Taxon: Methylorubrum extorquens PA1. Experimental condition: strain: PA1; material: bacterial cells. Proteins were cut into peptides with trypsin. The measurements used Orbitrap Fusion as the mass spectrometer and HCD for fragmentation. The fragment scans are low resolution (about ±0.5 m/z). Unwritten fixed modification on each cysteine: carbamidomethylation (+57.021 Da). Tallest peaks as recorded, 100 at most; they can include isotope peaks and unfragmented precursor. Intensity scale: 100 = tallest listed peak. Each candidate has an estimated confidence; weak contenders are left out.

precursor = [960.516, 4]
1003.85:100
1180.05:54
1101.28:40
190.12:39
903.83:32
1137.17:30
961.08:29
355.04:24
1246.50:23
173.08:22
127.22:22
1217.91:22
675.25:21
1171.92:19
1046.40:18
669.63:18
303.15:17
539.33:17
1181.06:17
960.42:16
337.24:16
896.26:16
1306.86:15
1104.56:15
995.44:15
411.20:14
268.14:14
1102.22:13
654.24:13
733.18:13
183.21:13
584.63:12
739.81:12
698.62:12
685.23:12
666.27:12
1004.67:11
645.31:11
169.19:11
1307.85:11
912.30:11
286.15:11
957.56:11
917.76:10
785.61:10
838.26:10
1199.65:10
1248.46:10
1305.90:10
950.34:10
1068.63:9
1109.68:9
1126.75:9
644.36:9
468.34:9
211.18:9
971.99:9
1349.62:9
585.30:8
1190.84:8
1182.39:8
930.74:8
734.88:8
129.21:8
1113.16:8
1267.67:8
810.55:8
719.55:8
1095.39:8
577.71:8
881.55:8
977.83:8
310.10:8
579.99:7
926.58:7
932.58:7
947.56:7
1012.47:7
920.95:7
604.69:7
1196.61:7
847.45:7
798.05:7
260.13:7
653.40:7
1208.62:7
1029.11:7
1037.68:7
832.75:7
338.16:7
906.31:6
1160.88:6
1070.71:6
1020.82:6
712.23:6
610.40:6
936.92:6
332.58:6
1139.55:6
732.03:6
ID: not identified
Measured neutral mass: 3838.035 Da